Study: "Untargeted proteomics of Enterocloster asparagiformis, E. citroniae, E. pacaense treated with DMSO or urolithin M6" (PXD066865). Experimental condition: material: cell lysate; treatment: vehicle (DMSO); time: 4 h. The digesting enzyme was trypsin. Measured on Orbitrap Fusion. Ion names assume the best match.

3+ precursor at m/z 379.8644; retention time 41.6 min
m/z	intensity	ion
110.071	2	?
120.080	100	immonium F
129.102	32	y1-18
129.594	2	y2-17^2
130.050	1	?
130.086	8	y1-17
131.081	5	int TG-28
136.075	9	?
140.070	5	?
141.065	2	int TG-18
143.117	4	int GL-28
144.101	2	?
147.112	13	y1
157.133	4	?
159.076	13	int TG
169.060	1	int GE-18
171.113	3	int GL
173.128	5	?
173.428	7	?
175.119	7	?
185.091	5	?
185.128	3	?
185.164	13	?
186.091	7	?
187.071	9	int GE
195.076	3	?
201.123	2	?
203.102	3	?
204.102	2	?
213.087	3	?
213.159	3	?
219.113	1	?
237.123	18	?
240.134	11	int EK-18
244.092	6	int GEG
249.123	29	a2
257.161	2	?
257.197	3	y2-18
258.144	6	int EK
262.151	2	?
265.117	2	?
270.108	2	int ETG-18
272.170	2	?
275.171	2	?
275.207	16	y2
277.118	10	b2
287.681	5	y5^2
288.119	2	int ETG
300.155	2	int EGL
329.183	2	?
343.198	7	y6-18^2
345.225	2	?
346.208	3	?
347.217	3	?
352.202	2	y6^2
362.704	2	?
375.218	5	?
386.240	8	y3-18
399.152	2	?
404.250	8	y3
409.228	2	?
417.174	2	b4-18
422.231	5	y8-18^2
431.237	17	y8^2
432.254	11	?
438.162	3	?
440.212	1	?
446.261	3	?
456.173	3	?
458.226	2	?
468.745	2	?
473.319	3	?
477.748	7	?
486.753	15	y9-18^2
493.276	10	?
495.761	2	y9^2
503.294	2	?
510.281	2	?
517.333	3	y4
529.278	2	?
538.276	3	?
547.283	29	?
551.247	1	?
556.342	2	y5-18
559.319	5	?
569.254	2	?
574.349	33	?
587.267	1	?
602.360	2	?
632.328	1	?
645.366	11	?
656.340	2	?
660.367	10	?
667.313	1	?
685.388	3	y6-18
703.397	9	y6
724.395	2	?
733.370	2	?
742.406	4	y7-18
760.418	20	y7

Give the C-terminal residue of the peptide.
Lysine, K.

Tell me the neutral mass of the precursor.
The m/z less the proton mass (1.00728), all multiplied by 3, is 1136.571 Da.

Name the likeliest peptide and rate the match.
FETGEGLEKK, probability 99%